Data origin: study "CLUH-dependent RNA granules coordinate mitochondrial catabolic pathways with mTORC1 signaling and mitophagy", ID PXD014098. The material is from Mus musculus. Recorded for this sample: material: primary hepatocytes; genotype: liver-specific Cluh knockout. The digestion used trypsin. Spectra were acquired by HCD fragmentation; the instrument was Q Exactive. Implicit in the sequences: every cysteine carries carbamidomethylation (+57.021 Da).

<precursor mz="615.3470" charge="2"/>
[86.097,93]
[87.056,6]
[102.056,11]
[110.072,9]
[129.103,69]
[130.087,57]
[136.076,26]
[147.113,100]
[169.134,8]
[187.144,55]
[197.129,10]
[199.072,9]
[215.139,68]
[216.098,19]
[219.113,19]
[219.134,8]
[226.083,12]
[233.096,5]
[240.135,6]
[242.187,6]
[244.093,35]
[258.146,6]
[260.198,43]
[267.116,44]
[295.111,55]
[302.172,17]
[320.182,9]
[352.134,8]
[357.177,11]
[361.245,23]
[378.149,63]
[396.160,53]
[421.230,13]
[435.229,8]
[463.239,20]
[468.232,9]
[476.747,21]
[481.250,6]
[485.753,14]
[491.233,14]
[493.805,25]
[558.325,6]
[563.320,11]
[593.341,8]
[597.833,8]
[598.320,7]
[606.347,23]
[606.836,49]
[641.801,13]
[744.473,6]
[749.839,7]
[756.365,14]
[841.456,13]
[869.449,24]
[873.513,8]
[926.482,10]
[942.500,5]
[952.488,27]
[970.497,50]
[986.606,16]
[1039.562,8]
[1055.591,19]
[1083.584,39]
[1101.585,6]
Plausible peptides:
#1 NELERNITIK, 0.99
PTMs: none
Molecular formula: C52H92N16O18
Theoretical neutral mass: 1228.6776 Da
Ion assignments:
[86.097,93] [imm(L/I)]
[87.056,6] [a1]
[102.056,11] [imm(E)]
[110.072,9] [none]
[129.103,69] [y1-H2O]
[130.087,57] [y1-NH3]
[136.076,26] [none]
[147.113,100] [y1]
[169.134,8] [none]
[187.144,55] [int IT-CO]
[197.129,10] [int IT-H2O]
[199.072,9] [none]
[215.139,68] [int IT]
[216.098,19] [a2]
[219.113,19] [none]
[219.134,8] [none]
[226.083,12] [b2-H2O]
[233.096,5] [none]
[240.135,6] [none]
[242.187,6] [y2-H2O]
[244.093,35] [b2]
[258.146,6] [none]
[260.198,43] [y2]
[267.116,44] [none]
[295.111,55] [none]
[302.172,17] [none]
[320.182,9] [none]
[352.134,8] [none]
[357.177,11] [b3]
[361.245,23] [y3]
[378.149,63] [none]
[396.160,53] [none]
[421.230,13] [none]
[435.229,8] [b7++]
[463.239,20] [none]
[468.232,9] [none]
[476.747,21] [b8-H2O++]
[481.250,6] [none]
[485.753,14] [b8++]
[491.233,14] [none]
[493.805,25] [y8++]
[558.325,6] [y9++]
[563.320,11] [none]
[593.341,8] [none]
[597.833,8] [none]
[598.320,7] [none]
[606.347,23] [precursor-H2O++]
[606.836,49] [precursor-NH3++]
[641.801,13] [none]
[744.473,6] [y6]
[749.839,7] [none]
[756.365,14] [b6]
[841.456,13] [a7]
[869.449,24] [b7]
[873.513,8] [y7]
[926.482,10] [none]
[942.500,5] [a8]
[952.488,27] [b8-H2O]
[970.497,50] [b8]
[986.606,16] [y8]
[1039.562,8] [none]
[1055.591,19] [a9]
[1083.584,39] [b9]
[1101.585,6] [none]